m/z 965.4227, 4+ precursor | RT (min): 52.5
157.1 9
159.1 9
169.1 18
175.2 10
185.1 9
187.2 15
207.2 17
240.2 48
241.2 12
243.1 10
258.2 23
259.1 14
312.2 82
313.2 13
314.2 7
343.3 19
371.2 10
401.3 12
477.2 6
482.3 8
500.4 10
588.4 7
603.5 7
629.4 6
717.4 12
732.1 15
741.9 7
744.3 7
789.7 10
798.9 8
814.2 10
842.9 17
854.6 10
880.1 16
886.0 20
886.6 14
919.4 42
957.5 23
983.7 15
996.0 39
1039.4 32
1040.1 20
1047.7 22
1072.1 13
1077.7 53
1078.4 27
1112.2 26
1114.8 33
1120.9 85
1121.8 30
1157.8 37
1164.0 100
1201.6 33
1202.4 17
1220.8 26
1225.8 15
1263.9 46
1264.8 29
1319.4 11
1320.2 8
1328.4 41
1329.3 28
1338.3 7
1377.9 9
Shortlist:
* VSALEEDMDDVESSEEEEEEDEKLERVPSPDHR 99%
Precursor mass error: +1.9 ppm
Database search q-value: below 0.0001
Protein: Pre-mRNA-splicing factor 38A (Prpf38a, Q4FK66)
Position in protein: 181-213
Observed mass: 3857.662 Da
Identified fragments:
- y1, 175.2
- y2, 312.2
- y10^2, 603.5
- y12^2, 732.1
- y13^2, 789.7
- y17^2, 1047.7
- y18^2, 1112.2
- y18^3, 741.9
- y21^3, 842.9
- y22^2, 1328.4
- y22^3, 886.0
- y23^2, 1377.9
- y26^3, 1039.4
- y28^3, 1120.9
- y30^3, 1201.6
- b2, 187.2
- b3, 258.2
- b4, 371.2
- b5, 500.4
- b6, 629.4
- b7, 744.3
- b2-H2O, 169.1
- b3-H2O, 240.2
- a2, 159.1
- a4, 343.3
- y21^2 or b22^2, 1263.9

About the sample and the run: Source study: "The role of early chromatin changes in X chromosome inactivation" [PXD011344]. Sample organism: Mus musculus. The sample: strain: TX1072 female embryonic stem cell line or derived clone; material: embryonic stem cell nuclear extract; extract: anti-FLAG immunoprecipitation, on-bead digest. Digest: trypsin. Instrument = Orbitrap Fusion; fragmentation = HCD. Fragment tolerance: 0.5 m/z.